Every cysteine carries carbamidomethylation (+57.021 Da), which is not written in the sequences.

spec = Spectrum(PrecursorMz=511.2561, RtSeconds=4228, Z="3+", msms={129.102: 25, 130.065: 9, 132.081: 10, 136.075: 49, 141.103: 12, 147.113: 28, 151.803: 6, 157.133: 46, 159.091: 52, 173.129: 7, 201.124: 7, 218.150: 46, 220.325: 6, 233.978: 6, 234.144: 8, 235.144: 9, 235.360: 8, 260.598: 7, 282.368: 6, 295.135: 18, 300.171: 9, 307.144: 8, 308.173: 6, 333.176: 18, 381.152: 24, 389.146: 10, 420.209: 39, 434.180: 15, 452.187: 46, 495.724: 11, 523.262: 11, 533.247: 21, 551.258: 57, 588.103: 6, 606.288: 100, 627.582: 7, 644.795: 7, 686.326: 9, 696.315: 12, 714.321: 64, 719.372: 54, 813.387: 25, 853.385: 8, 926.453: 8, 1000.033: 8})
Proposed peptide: ENHAVYVLWSDAK [99%]
Mods: none | Theoretical neutral mass: 1530.7467 Da | Bond coverage: 10 of 12 | Species: Trichoplusia ni | Order taken from the database: E1-H3
Fragment annotation: 147.113: y1, 218.150: y2, 333.176: y3, 420.209: y4, 606.288: y5, 719.372: y6, 381.152: b3, 452.187: b4, 551.258: b5, 714.321: b6, 813.387: b7, 129.102: y1-H2O, 201.124: y2-NH3, 295.135: y5-NH3²⁺, 434.180: b4-H2O, 533.247: b5-H2O, 696.315: b6-H2O, 523.262: a5, 686.326: a6, 300.171: LW internal, 308.173: HAV internal, 389.146: WSD internal, 136.075: immonium Y, 159.091: immonium W

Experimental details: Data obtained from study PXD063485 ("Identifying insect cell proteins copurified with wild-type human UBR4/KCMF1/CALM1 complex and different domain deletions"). Species: Trichoplusia ni. Digestion of the proteins employed trypsin. Spectra from Orbitrap Exploris 480, fragmentation method HCD.